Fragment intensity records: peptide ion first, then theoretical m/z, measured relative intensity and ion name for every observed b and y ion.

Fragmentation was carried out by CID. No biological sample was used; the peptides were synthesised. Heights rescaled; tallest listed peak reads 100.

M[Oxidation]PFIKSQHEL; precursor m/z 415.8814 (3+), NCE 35
549.801; 100 y_9++
427.740; 58 y_7++
371.198; 42 y_6++
557.771; 40 b_9++
501.274; 36 y_8++
398.203; 14 y_3
493.250; 14 b_8++
613.294; 9 y_5
307.151; 8 y_5++
245.095; 5 b_2
132.102; 5 y_1
526.262; 4 y_4
261.145; 4 y_2
360.691; 3 b_6++
741.389; 3 y_6
505.248; 3 b_4
392.164; 2 b_3
633.343; 2 b_5
854.473; 1 y_7
424.720; 1 b_7++
317.175; 1 b_5++
263.635; 1 y_4++
848.433; 1 b_7
1001.541; 1 y_8
985.492; 1 b_8
720.375; 1 b_6

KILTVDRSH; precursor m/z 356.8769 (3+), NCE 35
470.764; 100 y_8++
414.222; 84 y_7++
335.710; 34 b_6++
514.237; 22 y_4
156.077; 22 y_1
714.353; 18 y_6
200.109; 14 y_3++
613.305; 14 y_5
307.156; 8 y_5++
399.210; 7 y_3
456.318; 6 b_4
357.680; 5 y_6++
457.277; 5 b_8++
257.622; 5 y_4++
243.109; 3 y_2
242.186; 3 b_2
278.197; 1 b_5++
670.413; 1 b_6
555.386; 1 b_5
827.437; 1 y_7
178.139; 1 b_3++
122.058; 1 y_2++

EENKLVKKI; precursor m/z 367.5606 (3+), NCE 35
485.290; 100 b_8++
421.795; 4 y_7++
388.292; 2 y_3
487.360; 2 y_4
300.726; 1 y_5++
260.197; 1 y_2
244.184; 1 y_4++
132.102; 1 y_1
251.119; 1 b_4++
600.444; 1 y_5
194.650; 1 y_3++
259.092; 1 b_2
421.243; 1 b_7++
841.478; 1 b_7
501.230; 1 b_4
307.661; 1 b_5++
364.773; 1 y_6++
614.314; 1 b_5
842.582; 1 y_7
713.383; 1 b_6
373.135; 1 b_3

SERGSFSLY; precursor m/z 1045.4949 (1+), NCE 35
829.420; 100 y_7
864.421; 43 b_8
751.337; 14 b_7
373.183; 11 b_3
664.305; 7 b_6
517.237; 4 b_5
958.463; 3 y_8
430.204; 3 b_4
673.319; 1 y_6
529.266; 1 y_4
382.197; 1 y_3
295.165; 1 y_2
616.298; 1 y_5

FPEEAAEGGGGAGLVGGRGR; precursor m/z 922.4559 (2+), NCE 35
671.353; 100 y_16++
735.874; 94 y_17++
800.395; 73 y_18++
1070.581; 67 y_13
848.922; 35 y_19++
535.794; 30 y_13++
774.330; 24 b_7
899.517; 16 y_10
503.214; 12 b_4
835.400; 12 b_19++
600.316; 9 y_14++
645.288; 9 b_6
1199.624; 9 y_14
831.352; 8 b_8
574.251; 8 b_5
601.353; 8 y_6
635.834; 8 y_15++
771.458; 8 y_8
1669.793; 7 b_19
1013.560; 6 y_12
1612.771; 6 b_18
1342.627; 6 b_15
714.437; 6 y_7
956.538; 6 y_11
1270.661; 6 y_15
842.495; 6 y_9
502.284; 5 y_5
374.171; 5 b_3
1073.453; 5 b_12
1243.559; 5 b_14
445.263; 5 y_4
1130.475; 4 b_13
1341.698; 3 y_16
507.284; 3 y_12++
388.242; 3 y_3
888.373; 2 b_9
1470.741; 2 y_17
478.773; 2 y_11++
1399.649; 1 b_16
945.395; 1 b_10
450.262; 1 y_10++
1456.670; 1 b_17

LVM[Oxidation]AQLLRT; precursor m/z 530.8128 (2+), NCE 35
471.284; 100 b_8++
848.466; 39 y_7
701.430; 31 y_6
276.167; 27 y_2
785.459; 25 b_7
389.251; 19 y_3
502.335; 17 y_4
672.375; 15 b_6
360.195; 15 b_3
630.393; 13 y_5
213.160; 10 b_2
559.291; 8 b_5
474.271; 7 y_8++
431.232; 7 b_4
941.560; 2 b_8
947.534; 1 y_8
315.700; 1 y_5++
351.219; 1 y_6++
251.671; 1 y_4++

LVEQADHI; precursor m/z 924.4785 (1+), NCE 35
793.384; 100 b_7
811.394; 35 y_7
712.326; 17 y_6
656.325; 16 b_6
583.283; 12 y_5
384.188; 10 y_3
455.225; 10 y_4
541.298; 8 b_5
269.161; 7 y_2
470.261; 3 b_4
342.202; 1 b_3